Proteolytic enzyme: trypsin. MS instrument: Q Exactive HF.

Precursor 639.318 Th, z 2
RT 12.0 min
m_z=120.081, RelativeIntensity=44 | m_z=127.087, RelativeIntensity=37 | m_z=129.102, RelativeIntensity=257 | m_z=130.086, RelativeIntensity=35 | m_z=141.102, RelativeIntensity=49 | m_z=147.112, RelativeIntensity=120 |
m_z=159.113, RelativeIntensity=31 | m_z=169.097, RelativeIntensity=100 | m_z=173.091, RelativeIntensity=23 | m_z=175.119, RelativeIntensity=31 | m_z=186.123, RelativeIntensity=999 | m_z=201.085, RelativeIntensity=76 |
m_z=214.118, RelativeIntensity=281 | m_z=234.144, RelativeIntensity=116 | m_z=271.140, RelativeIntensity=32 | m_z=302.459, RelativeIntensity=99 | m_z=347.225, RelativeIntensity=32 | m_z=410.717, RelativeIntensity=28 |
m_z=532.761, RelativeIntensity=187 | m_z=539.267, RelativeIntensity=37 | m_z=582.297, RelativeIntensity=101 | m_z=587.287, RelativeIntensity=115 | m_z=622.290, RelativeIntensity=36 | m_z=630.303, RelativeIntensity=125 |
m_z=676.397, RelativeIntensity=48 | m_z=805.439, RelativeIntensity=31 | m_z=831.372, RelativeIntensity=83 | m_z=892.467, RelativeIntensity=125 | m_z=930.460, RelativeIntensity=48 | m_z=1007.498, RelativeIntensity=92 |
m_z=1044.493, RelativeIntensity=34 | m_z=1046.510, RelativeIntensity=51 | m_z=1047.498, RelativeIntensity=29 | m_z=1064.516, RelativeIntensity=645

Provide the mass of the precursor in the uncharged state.
The expression (m/z − 1.00728) × 2 evaluates to 1276.621 Da.

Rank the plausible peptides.
NVGDSESNKISK
P(correct): 99%

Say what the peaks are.
147.112 y_1; 234.144 y_2; 347.225 y_3; 676.397 y_6; 805.439 y_7; 892.467 y_8; 1007.498 y_9; 1064.516 y_10; 532.761 y_10++; 582.297 y_11++; 214.118 b_2; 271.140 b_3; 1044.493 b_10; 129.102 y_1-H2O; 130.086 y_1-NH3; 1046.510 y_10-H2O; 1047.498 y_10-NH3; 186.123 a_2

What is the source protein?
Nesprin-1 (A0A7M7IQN9), residues 8856 to 8867 (not unique: other genes encoding it, 8).

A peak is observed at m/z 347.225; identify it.
m/z: 347.225 | Ion: y_3 | Description: the last 3 residues (ISK), charge 1+

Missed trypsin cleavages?
n = 1; after K9.